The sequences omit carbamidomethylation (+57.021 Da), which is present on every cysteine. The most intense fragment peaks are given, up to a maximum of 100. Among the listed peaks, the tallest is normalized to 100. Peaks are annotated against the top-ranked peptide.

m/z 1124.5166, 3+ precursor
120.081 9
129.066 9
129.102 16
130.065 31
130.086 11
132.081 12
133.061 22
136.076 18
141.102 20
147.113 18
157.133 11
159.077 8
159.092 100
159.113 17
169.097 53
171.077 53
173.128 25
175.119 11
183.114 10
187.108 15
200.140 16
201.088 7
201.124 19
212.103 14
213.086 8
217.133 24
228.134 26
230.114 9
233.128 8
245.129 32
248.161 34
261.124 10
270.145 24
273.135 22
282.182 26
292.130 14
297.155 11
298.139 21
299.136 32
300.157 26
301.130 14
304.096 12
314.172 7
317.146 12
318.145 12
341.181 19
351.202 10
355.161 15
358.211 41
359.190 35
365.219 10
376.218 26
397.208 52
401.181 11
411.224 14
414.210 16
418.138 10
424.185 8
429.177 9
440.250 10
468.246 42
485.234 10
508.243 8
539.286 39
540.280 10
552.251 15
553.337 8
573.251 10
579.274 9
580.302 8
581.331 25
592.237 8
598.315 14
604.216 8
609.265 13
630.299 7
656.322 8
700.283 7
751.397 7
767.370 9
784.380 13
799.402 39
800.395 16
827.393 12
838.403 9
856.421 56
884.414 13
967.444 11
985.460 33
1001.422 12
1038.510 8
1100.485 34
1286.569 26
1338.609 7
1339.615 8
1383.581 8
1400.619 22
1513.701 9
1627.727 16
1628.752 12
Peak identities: 147.113: y1 +K | 248.161: y2 +T | 376.218: y3 +Q | 539.286: y4 +Y | 270.145: y4²⁺ | 799.402: y6 +PY | 856.421: y7 +G | 985.460: y8 +E | 1100.485: y9 +D | 1286.569: y10 +W | 1400.619: y11 +N | 1513.701: y12 +L | 1627.727: y13 +N | 317.146: b3 +STQ | 485.234: b5 +PA | 598.315: b6 +I | 784.380: b8 +DA | 129.102: y1-H2O | 130.086: y1-NH3 | 358.211: y3-H2O | 359.190: y3-NH3 | 838.403: y7-H2O | 967.444: y8-H2O | 1383.581: y11-NH3 | 171.077: b2-H2O | 299.136: b3-H2O | 580.302: b6-H2O | 767.370: b8-NH3 | 141.102: internal PA-CO | 169.097: internal PA | 200.140: internal LN-CO | 212.103: internal TQ-H2O | 228.134: internal LN | 230.114: internal TQ | 233.128: internal PY-CO | 261.124: internal PY | 273.135: internal NW-CO | 282.182: internal PAI | 292.130: internal YQ | 297.155: internal QPA | 300.157: internal AID | 301.130: internal NW | 304.096: internal MDG | 318.145: internal GPY | 397.208: internal PAID | 414.210: internal NWL | 418.138: internal DGMN | 424.185: internal PYY | 468.246: internal PAIDA | 581.331: internal PAIDAI | 136.076: immonium Y | 159.092: immonium W
Leading candidate: STQPAIDAIMDGMNWLNLNWDEGPYYQTK
Posterior probability: 0.99
PTMs: none
Molecular formula: C150H219N37O48S2
Mass error: +0.2 ppm
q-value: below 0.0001
Protein match: Glutamate--tRNA ligase (gltX, B4EZQ7)
Protein positions: 50-78

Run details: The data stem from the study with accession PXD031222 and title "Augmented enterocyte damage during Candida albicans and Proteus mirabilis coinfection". The study's record names Candida albicans and Proteus mirabilis HI4320. The sample: strain: HI4320; medium: KBM cell culture medium; treatment: none (unconditioned medium); time: 5 h. Proteolysis: trypsin. MS used: Q Exactive HF.